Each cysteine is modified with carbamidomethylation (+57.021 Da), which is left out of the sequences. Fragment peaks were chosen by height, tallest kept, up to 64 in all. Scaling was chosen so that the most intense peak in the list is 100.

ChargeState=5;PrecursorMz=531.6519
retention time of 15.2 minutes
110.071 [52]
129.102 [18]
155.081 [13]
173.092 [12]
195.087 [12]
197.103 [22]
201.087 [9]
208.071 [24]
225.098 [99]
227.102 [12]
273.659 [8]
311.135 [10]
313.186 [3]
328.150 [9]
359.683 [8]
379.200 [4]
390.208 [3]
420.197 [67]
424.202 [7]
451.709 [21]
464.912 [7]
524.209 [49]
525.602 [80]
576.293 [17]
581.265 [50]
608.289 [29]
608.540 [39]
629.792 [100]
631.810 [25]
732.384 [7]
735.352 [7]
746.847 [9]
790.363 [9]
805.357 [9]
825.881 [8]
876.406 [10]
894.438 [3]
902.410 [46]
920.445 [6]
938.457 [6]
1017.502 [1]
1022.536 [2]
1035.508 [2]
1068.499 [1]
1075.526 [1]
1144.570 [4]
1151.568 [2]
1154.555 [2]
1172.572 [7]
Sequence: SHPETLTHTASPHPGGAEEGDRSGAR, 90%
Monoisotopic mass: 2653.2229 Da
Precursor mass error: +0.1 ppm
Share of listed intensity explained: 54%
Precursor neutral mass: 2653.223 Da
Residues the ladder does not order: S1-H2, P3-E4, T5-H8, P12-H13, G15-E18, G20-D21, S23-R26
Ions assigned:
390.208 y4
273.659 y5^2
359.683 y7^2
424.202 y8^2
581.265 y12^2
629.792 y13^2
420.197 y13^3
746.847 y15^2
790.363 y16^2
825.881 y17^2
876.406 y18^2
735.352 y22^3
225.098 b2
197.103 a2
155.081 int(PG)
173.092 int(TA)
201.087 int(AE)
227.102 int(PE)
328.150 int(PET)
110.071 imm(H)

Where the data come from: The sample material stems from Homo sapiens. Digestion enzyme: trypsin. Ion dissociation was performed by HCD.